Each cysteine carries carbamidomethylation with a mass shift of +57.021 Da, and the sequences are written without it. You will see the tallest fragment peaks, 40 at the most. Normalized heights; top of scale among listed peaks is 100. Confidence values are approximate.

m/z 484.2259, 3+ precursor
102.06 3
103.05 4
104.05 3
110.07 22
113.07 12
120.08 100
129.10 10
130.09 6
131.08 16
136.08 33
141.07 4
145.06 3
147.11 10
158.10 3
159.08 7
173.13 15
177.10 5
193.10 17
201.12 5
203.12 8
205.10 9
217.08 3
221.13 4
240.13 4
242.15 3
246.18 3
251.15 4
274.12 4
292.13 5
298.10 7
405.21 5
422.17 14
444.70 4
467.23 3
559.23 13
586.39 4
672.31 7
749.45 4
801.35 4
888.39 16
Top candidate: GTFGSLSELHCDK (prob. 99%)
Elemental formula: C61H95N17O22S; Error: +0.0 ppm; Intensity explained: 75%; Bond coverage: 7 of 12; Precursor neutral mass: 1449.656 Da; Order not fixed by the main ion series: G1-T2, F3-L6, C11-D12
Ions assigned:
- 147.11: y1
- 422.17: y3
- 559.23: y4
- 672.31: y5
- 801.35: y6
- 888.39: y7
- 444.70: y7^2
- 159.08: b2
- 129.10: y1-18
- 130.09: y1-17
- 141.07: b2-18
- 131.08: a2
- 145.06: int. GS
- 173.13: int. SL-28
- 177.10: int. FG-28
- 201.12: int. SL
- 205.10: int. FG
- 217.08: int. SE
- 251.15: int. LH
- 274.12: int. FGS-18
- 292.13: int. FGS
- 298.10: int. HC
- 405.21: int. FGSL
- 467.23: int. SELH
- 102.06: imm(E)
- 110.07: imm(H)
- 120.08: imm(F)

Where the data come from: The sample originates from Rattus norvegicus. Scent marks, urine or clitoral gland extracts diluted in 25 mM ammonium bicarbonate, in-solution trypsin digestion; nanoLC C18 (50 cm) 3-40% acetonitrile gradient, Q Exactive or Q Exactive HF, DDA top-10 HCD, label-free quantification. Sample conditions: method: nanoLC-MS/MS, data-dependent acquisition, label-free. Proteolysis: trypsin.